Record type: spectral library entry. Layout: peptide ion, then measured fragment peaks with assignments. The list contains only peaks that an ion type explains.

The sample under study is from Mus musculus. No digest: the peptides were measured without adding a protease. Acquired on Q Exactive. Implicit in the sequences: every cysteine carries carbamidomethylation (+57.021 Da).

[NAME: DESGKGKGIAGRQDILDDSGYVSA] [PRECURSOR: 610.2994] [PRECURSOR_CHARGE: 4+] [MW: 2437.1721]
ProductMz|relative abundance|Annotation
101.072|4.0|imm. Q
102.055|4.9|imm. E
136.076|89.3|imm. Y
159.077|7.5|y2-H2O
159.112|5.9|int. VS-CO
169.097|2.1|int. VS-H2O
177.087|52.3|y2
187.107|9.0|int. VS
217.082|8.8|a2
245.076|7.4|b2
276.155|2.5|y3
371.240|3.1|int. GKGK
702.341|2.4|b7
991.488|5.0|b20-H2O^2
1073.017|2.2|b21-H2O^2
1073.503|2.2|b21-NH3^2
1399.688|16.1|b14
1512.774|15.2|b15
1625.860|14.8|b16
1740.888|22.1|b17
1855.910|22.6|b18
1924.927|12.6|b19-H2O
1942.939|5.1|b19
1981.947|27.1|b20-H2O
1999.959|100.0|b20
2135.026|15.9|a21
2163.035|31.9|b21
Match probability: 99%

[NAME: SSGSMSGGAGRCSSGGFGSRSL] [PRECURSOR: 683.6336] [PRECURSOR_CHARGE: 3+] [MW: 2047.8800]
ProductMz|relative abundance|Annotation
101.070|2.1|int. GA-CO
104.053|3.4|imm. M
120.081|2.3|imm. F
129.066|3.9|int. GA
147.076|7.2|a2
157.061|2.6|b2-H2O
175.071|6.2|b2
214.082|5.2|b3-H2O
289.113|2.6|int. SSGG
301.115|3.7|b4-H2O
319.124|3.1|b4
432.154|1.9|b5-H2O
519.289|3.3|y5
699.830|2.0|y14^2
723.368|1.7|y7
780.392|4.0|y8
928.896|2.0|y20-H2O^2
929.413|1.6|y20-NH3^2
937.914|2.9|y20^2
954.451|1.6|y10
1327.612|11.2|y13
1455.676|16.9|y15
1494.663|2.4|y16-H2O
1512.687|49.2|y16
1581.701|7.1|y17-H2O
1599.724|100.0|y17
1730.767|35.9|y18
1817.801|15.0|y19
1874.819|37.2|y20
1961.838|2.3|y21
Match probability: 99%

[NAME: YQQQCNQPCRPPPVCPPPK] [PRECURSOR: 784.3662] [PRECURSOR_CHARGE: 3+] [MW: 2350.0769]
ProductMz|relative abundance|Annotation
101.070|14.0|imm. Q
129.102|27.5|y1-H2O
133.043|8.2|imm. C(cam)
136.076|97.8|imm. Y
195.113|4.9|int. PP
226.153|5.1|y2-H2O
244.165|10.1|y2
257.124|10.0|int. QQ
275.103|13.3|b2-NH3
292.129|41.1|b2
323.207|5.0|y3-H2O
341.217|30.3|y3
414.191|5.0|int. PCR
420.186|9.9|b3
420.258|5.2|y4-H2O
438.270|75.2|y4
494.766|5.4|y9^2
598.296|8.5|y5
765.380|5.0|y13^2
822.408|12.5|y14^2
891.465|5.0|y8
966.453|5.3|y16^2
988.530|21.0|y9
1144.635|7.6|y10
1401.711|100.0|y12
1803.841|64.5|y15
1914.858|26.4|y16-NH3
1931.898|40.7|y16
2059.956|99.4|y17
Match probability: 99%

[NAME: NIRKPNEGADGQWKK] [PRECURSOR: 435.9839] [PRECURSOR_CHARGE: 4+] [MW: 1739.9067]
ProductMz|relative abundance|Annotation
101.070|6.2|imm. Q
102.056|7.8|imm. E
129.102|100.0|y1-H2O
130.087|10.8|y1-NH3
147.113|11.8|y1
159.092|11.4|imm. W
200.140|14.9|a2
275.208|4.7|y2
286.663|4.4|y4-NH3^2
461.289|10.4|y3
512.328|3.4|b4
576.799|4.7|b11^2
629.340|8.8|y5-NH3
646.371|14.1|y5
909.500|7.1|b8
952.539|6.7|a9
980.531|10.4|b9
1095.552|29.3|b10
1740.930|53.1|precursor
Match probability: 99%

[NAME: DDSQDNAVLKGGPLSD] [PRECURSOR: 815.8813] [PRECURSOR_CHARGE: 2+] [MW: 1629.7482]
ProductMz|relative abundance|Annotation
101.069|14.3|imm. Q
155.081|8.3|int. GP
183.149|15.5|int. PL-CO
203.066|13.2|a2
211.143|14.3|int. PL
212.102|13.9|int. GGP
216.097|22.7|int. SQ
221.076|26.4|y2
231.060|25.9|b2
242.185|8.8|int. LK
244.092|8.1|int. QD
300.083|8.6|b3-H2O
301.114|9.3|int. DNA
318.092|9.1|b3
325.186|16.0|int. GGPL
331.123|11.3|int. DSQ
400.181|8.1|int. DNAV
428.138|12.2|b4-H2O
431.212|23.4|y4
488.234|8.2|y5
545.256|12.8|y6
561.176|9.1|b5
658.193|11.0|b6-NH3
673.348|69.1|y7
729.228|20.4|b7-NH3
746.255|20.1|b7
786.433|100.0|y8
828.294|7.9|b8-NH3
845.322|9.0|b8
885.501|53.8|y9
956.540|19.6|y10
1070.585|22.0|y11
1185.611|17.1|y12
1200.542|10.2|b12
Match probability: 99%